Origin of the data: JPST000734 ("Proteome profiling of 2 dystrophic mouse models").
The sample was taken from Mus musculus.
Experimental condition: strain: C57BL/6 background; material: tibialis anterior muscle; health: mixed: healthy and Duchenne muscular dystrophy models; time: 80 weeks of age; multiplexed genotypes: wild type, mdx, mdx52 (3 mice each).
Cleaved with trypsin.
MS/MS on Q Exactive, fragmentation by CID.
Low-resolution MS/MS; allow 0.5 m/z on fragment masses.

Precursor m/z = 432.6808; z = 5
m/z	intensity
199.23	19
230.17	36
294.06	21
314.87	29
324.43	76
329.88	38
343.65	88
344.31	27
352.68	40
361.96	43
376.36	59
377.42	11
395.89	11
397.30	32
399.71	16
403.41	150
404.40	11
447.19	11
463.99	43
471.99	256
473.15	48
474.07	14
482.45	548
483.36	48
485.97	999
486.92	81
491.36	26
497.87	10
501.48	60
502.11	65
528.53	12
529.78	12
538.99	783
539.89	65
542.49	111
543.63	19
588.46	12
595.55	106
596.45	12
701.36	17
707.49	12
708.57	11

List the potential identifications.
[TMT6plex]-K[TMT6plex]VFHILDK[TMT6plex]DK[TMT6plex]
Confidence in the match: 0.99
Also possible: nothing close

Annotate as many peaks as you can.
343.65 b2^2+, 376.36 y1, 377.42 y1 M+1, 482.45 y4^2+, 485.97 b4^2+, 491.36 y2, 538.99 y5^2+, 542.49 b5^2+, 595.55 y6^2+ or b9^3+

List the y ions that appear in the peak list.
y1, y2, y4 and y5.